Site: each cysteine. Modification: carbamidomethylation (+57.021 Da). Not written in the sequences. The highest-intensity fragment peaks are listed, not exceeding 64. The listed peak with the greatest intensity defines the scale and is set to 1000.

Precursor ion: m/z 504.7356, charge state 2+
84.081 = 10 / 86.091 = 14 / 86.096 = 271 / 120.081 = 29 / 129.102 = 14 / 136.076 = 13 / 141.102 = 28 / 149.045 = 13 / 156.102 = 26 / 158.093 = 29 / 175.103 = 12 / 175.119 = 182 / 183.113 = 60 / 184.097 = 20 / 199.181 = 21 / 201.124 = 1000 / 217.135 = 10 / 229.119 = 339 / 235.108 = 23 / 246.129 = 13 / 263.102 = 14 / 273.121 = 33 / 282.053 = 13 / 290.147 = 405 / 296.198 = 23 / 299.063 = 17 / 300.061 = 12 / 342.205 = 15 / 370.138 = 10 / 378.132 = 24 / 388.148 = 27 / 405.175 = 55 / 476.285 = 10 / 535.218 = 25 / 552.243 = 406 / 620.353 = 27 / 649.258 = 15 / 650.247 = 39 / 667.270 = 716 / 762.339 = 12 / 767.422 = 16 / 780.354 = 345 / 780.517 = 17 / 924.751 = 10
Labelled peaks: 175.119 is y1+, 290.147 is y2+, 405.175 is y3+, 552.243 is y4+, 667.270 is y5+, 780.354 is y6+, 229.119 is b2+, 342.205 is b3+, 158.093 is y1-NH3+, 273.121 is y2-NH3+, 388.148 is y3-NH3+, 535.218 is y4-NH3+, 649.258 is y5-H2O+, 650.247 is y5-NH3+, 762.339 is y6-H2O+, 201.124 is a2+, 235.108 is internal DF-CO, 263.102 is internal DF, 378.132 is internal DFD, 86.096 is imm(L/I), 120.081 is imm(F)
Proposed peptide: DLIDFDDR, probability 0.99
Elemental formula: C43H65N11O17
Calculated mass: 1007.4560 Da
Intensity explained: 91%
Protein: Desmoplakin (DSP, P15924)
Species: Homo sapiens

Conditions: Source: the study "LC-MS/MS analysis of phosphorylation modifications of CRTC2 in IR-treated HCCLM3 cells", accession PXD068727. Sample species: Homo sapiens. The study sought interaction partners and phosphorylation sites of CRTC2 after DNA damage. Sample details: strain: HCCLM3; material: cells; treatment: ionizing irradiation; extract: CRTC2 pull-down, tryptic digest. Digestion of the proteins employed trypsin. MS instrument: Orbitrap Eclipse | fragmentation: HCD.